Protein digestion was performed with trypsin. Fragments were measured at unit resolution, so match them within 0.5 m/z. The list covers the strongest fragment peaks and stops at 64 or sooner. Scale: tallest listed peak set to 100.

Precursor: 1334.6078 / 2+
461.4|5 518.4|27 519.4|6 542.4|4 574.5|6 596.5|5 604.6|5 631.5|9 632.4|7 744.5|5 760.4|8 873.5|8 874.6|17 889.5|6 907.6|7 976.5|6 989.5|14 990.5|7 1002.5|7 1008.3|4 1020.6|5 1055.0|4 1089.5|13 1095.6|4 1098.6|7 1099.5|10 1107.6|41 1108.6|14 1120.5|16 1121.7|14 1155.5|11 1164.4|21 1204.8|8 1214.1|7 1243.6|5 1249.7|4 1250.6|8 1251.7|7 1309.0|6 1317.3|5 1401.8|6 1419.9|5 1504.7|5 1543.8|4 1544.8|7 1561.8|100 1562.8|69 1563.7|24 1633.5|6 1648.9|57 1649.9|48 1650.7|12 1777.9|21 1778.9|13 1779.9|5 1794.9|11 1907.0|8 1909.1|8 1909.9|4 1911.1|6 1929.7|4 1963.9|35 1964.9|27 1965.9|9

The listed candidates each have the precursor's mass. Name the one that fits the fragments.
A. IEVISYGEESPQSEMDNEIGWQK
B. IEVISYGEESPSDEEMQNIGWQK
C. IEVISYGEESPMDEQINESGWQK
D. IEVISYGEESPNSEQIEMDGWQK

A; IEVISYGEESPQSEMDNEIGWQK. The b and y ions that match come to 22 for A, 15 for B, 14 for C and 13 for D.

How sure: firm
Ions assigned: y3 (461.4); y4 (518.4); y5 (631.5); y6 (760.4); y7 (874.6); y8 (989.5); y9 (1120.5); y10 (1249.7); y13 (1561.8); y14 (1648.9); y15 (1777.9); y15^2 (889.5); y16 (1907.0); y17 (1963.9); y20^2 (1164.4); b5 (542.4); b9 (1020.6); b10 (1107.6); b13 (1419.9); b16 (1794.9); b17 (1909.1); y13-H2O (1543.8); y13-NH3 (1544.8); y19-H2O^2 (1098.6); b7-H2O (744.5); b8-H2O (873.5); b9-H2O (1002.5); b10-H2O (1089.5); b13-H2O (1401.8); b11 or y21-H2O^2 (1204.8); y4 13C (519.4); y8 13C (990.5); b10 13C (1108.6); y9 13C (1121.7); y13 13C (1562.8); y14 13C (1649.9); y15 13C (1778.9); b17 13C (1909.9); y17 13C (1964.9)